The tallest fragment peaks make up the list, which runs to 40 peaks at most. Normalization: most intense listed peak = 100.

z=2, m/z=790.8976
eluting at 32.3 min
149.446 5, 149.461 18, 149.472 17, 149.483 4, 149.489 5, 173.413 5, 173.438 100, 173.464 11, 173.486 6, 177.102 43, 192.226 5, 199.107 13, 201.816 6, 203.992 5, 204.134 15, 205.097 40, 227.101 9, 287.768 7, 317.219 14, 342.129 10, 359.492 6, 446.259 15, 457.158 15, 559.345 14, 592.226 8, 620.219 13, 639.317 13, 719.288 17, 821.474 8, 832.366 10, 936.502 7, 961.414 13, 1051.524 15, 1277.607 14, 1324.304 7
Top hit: GFVPEDDYVIEIGK, 99%
Mods: none
Molecular formula: C73H109N15O24
Intensity explained: 47%
Protein match: Acetoin dehydrogenase E1 component (TPP-dependent beta subunit) (acoB, Q18CC3)
Species: Clostridioides difficile
Peak assignments:
149.446 5 (?), 149.461 18 (?), 149.472 17 (?), 149.483 4 (?), 149.489 5 (?), 173.413 5 (?), 173.438 100 (?), 173.464 11 (?), 173.486 6 (?), 177.102 43 (a2+), 192.226 5 (?), 199.107 13 (?), 201.816 6 (?), 203.992 5 (?), 204.134 15 (y2+), 205.097 40 (b2+), 227.101 9 (?), 287.768 7 (?), 317.219 14 (y3+), 342.129 10 (int PED), 359.492 6 (?), 446.259 15 (y4+), 457.158 15 (int PEDD), 559.345 14 (y5+), 592.226 8 (?), 620.219 13 (int PEDDY), 639.317 13 (y11++), 719.288 17 (int PEDDYV), 821.474 8 (y7+), 832.366 10 (?), 936.502 7 (y8+), 961.414 13 (?), 1051.524 15 (y9+), 1277.607 14 (?), 1324.304 7 (?)

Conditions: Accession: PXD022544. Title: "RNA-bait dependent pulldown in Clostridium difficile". The sample was prepared from Clostridioides difficile 630. RNA-binding proteins of Clostridium difficile strain 630 were captured from cell lysate with biotinylated bait RNAs on streptavidin beads and identified by mass spectrometry. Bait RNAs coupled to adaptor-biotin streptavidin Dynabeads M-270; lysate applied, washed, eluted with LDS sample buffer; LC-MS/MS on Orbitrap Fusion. Protease for the digest: trypsin. Mass spectrometer Orbitrap Fusion, fragmentation HCD.